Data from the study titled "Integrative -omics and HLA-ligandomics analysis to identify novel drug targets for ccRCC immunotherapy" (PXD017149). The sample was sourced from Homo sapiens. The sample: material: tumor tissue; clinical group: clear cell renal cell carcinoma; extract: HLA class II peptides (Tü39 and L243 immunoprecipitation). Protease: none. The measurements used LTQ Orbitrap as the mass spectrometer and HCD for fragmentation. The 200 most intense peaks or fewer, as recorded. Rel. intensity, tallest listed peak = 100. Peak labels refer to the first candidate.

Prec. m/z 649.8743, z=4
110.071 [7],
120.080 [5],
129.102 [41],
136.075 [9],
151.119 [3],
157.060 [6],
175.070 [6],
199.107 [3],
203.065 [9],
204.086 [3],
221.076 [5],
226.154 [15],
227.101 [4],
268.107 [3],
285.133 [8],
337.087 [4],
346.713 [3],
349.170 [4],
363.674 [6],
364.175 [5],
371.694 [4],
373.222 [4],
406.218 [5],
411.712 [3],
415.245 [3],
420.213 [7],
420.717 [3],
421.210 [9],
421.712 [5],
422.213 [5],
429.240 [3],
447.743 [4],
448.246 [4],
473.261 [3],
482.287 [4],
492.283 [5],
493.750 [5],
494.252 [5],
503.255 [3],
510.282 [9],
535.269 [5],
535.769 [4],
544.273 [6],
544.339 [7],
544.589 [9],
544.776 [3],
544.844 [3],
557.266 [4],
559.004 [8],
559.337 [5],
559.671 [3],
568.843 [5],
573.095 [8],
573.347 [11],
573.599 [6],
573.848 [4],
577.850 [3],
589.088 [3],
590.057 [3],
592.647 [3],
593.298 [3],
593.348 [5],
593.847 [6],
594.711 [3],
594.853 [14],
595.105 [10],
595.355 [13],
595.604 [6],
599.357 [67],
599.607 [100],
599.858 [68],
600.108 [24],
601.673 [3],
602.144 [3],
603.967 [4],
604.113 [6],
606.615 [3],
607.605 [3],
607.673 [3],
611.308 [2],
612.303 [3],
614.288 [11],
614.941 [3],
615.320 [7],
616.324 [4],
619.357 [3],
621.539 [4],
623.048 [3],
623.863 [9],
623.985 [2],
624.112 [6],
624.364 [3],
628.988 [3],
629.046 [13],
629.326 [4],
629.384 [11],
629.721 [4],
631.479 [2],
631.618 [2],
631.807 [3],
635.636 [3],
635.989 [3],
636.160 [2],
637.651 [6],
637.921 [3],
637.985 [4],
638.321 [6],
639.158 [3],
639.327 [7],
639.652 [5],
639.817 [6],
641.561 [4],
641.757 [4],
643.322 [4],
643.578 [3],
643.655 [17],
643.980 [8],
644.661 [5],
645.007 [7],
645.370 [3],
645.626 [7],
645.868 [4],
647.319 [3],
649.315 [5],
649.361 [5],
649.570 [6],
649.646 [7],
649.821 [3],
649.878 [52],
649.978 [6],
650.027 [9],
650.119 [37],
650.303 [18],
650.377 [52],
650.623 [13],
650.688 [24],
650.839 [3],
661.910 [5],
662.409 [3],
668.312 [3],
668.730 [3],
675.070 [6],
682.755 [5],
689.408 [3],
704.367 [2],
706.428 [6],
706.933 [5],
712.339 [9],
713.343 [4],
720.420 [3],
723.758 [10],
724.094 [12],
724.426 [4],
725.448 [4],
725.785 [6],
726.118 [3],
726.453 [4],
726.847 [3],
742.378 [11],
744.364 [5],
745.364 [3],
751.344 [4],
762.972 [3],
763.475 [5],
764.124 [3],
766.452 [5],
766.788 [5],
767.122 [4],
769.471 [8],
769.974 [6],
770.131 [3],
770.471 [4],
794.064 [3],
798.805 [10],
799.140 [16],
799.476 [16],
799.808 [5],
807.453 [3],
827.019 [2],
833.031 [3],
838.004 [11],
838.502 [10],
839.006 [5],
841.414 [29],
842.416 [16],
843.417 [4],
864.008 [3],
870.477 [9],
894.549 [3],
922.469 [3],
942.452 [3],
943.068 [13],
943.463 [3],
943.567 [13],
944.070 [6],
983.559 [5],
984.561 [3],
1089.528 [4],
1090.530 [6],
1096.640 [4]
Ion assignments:
  221.076 y2 +DS
  349.170 y3 +K
  557.266 y5 +HA
  614.288 y6 +G
  742.378 y7 +K
  371.694 y7^2
  870.477 y8 +K
  983.559 y9 +I
  492.283 y9^2
  1096.640 y10 +I
  661.910 y12^2 +II
  769.471 y14^2 +SK
  838.004 y15^2 +H
  559.004 y15^3
  894.549 y16^2 +L
  943.068 y17^2 +P
  629.046 y17^3
  723.758 y19^3 +FH
  766.452 y20^3 +K
  798.805 y21^3 +P
  599.357 y21^4
  203.065 b2 +SD
  712.339 b6
  922.469 b8 +PL
  807.453 b14^2
  864.008 b15^2 +I
  629.326 b11-NH3^2
  175.070 a2
  645.370 precursor-H2O^4
  373.222 internal-PKF
  510.282 internal-PKFH
  720.420 internal-PKFHPL
  110.071 H immonium
  120.080 F immonium
  559.337 y15^3 isotope
  559.671 y15^3 2nd isotope
  599.607 y21^4 isotope
  599.858 y21^4 2nd isotope
  600.108 y21^4 3rd isotope
  629.384 y17^3 isotope
  629.721 y17^3 2nd isotope
  645.626 precursor-H2O^4 isotope
  662.409 y12^2 isotope
  713.343 b6 isotope
  724.094 y19^3 isotope
  724.426 y19^3 2nd isotope
  766.788 y20^3 isotope
  767.122 y20^3 2nd isotope
  769.974 y14^2 isotope
  770.471 y14^2 2nd isotope
  799.140 y21^3 isotope
  799.476 y21^3 2nd isotope
  799.808 y21^3 3rd isotope
  838.502 y15^2 isotope
  839.006 y15^2 2nd isotope
  943.567 y17^2 isotope
  944.070 y17^2 2nd isotope
  984.561 y9 isotope
Call: SDPKFHPLHSKIIIIKKGHAKDS - very high
Modified residues: none; Molecular formula: C119H194N34O31; Monoisotopic mass: 2595.4649 Da; Precursor error: +1.2 ppm; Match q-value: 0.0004; Measured neutral mass: 2595.468 Da
Probably co-isolated: EPHRHSIFTPETNPRAG, 3+, precursor 649.33. Ions: b2 227.101, y6 615.320, y7 744.364, y8 841.414, y10 1089.528